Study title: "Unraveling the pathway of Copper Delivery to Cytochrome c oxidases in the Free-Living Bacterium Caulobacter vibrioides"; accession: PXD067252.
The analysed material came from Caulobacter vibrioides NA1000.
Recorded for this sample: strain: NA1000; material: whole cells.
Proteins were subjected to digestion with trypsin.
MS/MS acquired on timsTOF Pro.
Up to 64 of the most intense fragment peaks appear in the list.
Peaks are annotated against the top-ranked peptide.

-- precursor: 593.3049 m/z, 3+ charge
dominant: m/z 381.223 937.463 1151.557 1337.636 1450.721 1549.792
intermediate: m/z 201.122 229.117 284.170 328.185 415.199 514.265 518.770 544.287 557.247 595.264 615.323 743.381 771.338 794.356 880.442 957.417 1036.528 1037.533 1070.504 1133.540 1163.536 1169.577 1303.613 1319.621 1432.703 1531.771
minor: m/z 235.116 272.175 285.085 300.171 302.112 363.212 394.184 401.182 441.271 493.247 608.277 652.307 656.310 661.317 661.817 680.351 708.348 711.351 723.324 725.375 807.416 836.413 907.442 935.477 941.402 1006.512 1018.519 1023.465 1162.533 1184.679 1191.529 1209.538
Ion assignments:
a2: 201.122
b2: 229.117
IW-CO internal: 272.175
y2: 284.170
IW internal: 300.171
WD internal: 302.112
b3: 328.185
y3-H2O: 363.212
y3: 381.223
GHQA internal: 394.184
WDV internal: 401.182
IWD internal: 415.199
b4: 441.271
VIWD internal: 514.265
y9++: 518.770
y4: 544.287
y5: 615.323
y6: 743.381
y7: 880.442
y8: 937.463
y9: 1036.528
y10-H2O: 1133.540
y10: 1151.557
y11-H2O: 1319.621
y11: 1337.636
y12-H2O: 1432.703
y12: 1450.721
y13-H2O: 1531.771
y13: 1549.792
Sequence: DIVIWDVGHQAYPHK, almost certain
Modified residues: none
Chemical formula: C83H120N22O22
Intensity explained: 78%
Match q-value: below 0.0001
Source protein: 1-deoxy-D-xylulose-5-phosphate synthase (dxs, B8GXC4)
Residues: 69-83
Protein's organism: Caulobacter vibrioides
Precursor neutral mass: 1776.893 Da